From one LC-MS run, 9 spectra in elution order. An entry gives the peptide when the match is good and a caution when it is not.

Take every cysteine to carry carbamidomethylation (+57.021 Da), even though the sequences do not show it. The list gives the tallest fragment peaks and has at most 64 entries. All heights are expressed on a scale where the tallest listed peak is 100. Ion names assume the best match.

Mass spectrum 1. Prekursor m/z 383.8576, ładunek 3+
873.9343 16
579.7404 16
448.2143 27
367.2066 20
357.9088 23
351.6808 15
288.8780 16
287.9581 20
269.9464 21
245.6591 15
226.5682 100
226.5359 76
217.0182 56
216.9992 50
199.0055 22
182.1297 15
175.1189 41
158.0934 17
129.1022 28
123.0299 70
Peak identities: no assignments
Best hit: not identified

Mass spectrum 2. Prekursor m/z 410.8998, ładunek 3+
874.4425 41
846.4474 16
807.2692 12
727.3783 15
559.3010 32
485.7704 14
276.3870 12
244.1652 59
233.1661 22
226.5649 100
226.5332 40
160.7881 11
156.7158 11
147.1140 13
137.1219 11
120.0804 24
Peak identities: no assignments
Best hit: no peptide assigned

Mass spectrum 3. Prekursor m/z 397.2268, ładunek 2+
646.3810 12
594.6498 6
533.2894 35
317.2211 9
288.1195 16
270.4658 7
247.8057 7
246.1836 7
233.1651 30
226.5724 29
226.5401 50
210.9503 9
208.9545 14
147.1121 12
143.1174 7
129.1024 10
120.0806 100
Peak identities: 120.0806 (imm. F); 129.1024 (y1-18); 147.1121 (y1); 233.1651 (a2); 246.1836 (y2); 288.1195 (int. SEA); 317.2211 (y3); 533.2894 (y5); 646.3810 (y6)
Best hit: FLSEAVK, 0.90
Molecular formula: C37H60N8O11
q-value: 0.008
Taxon: Fervidobacterium gondwanense

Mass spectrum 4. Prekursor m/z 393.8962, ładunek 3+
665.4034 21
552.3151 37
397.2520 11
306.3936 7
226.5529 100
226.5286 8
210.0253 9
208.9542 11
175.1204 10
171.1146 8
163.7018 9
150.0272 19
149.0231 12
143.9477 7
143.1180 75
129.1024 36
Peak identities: 143.1180 (a2); 171.1146 (b2); 175.1204 (y1); 397.2520 (y6^2+); 552.3151 (y4); 665.4034 (y5)
Best hit: GITDKITYIR, 0.95
Molecular formula: C53H90N14O16
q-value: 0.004
Taxon: Fervidobacterium gondwanense

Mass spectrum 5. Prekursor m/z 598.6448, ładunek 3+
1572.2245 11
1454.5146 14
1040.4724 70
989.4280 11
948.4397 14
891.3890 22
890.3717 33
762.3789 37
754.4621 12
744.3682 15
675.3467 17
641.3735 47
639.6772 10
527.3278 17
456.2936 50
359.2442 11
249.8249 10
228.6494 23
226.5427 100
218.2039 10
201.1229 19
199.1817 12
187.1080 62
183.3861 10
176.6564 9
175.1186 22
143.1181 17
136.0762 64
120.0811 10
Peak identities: no assignments
Best hit: no peptide assigned

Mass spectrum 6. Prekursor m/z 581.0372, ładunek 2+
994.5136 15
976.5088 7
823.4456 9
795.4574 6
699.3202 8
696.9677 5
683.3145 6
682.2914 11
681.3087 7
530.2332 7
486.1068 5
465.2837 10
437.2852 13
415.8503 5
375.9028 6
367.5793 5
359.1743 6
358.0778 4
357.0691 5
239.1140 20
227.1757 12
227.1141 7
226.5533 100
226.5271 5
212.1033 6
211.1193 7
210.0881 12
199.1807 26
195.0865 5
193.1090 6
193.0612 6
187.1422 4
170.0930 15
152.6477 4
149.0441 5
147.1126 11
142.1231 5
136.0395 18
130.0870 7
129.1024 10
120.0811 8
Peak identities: no assignments
Best hit: unidentified

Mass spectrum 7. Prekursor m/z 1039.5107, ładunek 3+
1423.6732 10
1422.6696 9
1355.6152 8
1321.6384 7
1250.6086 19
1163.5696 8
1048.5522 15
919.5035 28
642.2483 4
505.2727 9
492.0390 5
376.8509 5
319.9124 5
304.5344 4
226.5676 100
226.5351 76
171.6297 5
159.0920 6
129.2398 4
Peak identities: 159.0920 (imm. W); 505.2727 (y5); 919.5035 (y9); 1048.5522 (y10); 1163.5696 (y11); 1250.6086 (y12); 1321.6384 (y13); 1355.6152 (b13); 1422.6696 (y14); 1423.6732 (y14 M+1)
Best hit: YSWEALFSDGAGALILTASDEPGFIGSVSR, 0.90
Molecular formula: C141H210N34O46
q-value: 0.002
Taxon: Fervidobacterium gondwanense

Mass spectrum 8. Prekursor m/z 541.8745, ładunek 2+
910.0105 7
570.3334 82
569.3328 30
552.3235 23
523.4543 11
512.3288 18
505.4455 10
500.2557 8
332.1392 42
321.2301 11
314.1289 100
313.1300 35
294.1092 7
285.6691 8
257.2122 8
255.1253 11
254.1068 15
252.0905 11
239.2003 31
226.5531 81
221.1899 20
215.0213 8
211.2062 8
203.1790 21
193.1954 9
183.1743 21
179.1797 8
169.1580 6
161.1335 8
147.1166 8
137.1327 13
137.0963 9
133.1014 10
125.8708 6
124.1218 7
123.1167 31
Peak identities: no assignments
Best hit: no confident match

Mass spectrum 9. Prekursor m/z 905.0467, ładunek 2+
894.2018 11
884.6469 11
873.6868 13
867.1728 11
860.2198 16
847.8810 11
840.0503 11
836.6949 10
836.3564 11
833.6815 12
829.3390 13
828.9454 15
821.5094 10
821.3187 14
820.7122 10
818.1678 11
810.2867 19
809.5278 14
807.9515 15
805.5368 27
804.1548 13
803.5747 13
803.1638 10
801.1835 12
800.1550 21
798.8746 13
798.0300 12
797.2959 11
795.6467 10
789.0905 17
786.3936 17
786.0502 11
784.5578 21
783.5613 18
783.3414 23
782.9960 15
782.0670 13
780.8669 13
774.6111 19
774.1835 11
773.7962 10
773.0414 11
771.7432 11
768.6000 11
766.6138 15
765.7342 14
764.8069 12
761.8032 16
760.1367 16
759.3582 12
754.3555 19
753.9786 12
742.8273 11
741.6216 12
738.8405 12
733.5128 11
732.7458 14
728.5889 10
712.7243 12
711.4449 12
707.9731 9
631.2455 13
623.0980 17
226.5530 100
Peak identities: no assignments
Best hit: no reliable match

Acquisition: In terms of species, the sample is from Fervidobacterium gondwanense DSM 13020. Sample conditions: strain: DSM 13020; genome: CP126501. Peptides were produced with trypsin as the protease. Mass spectrometer: Orbitrap Exploris 480.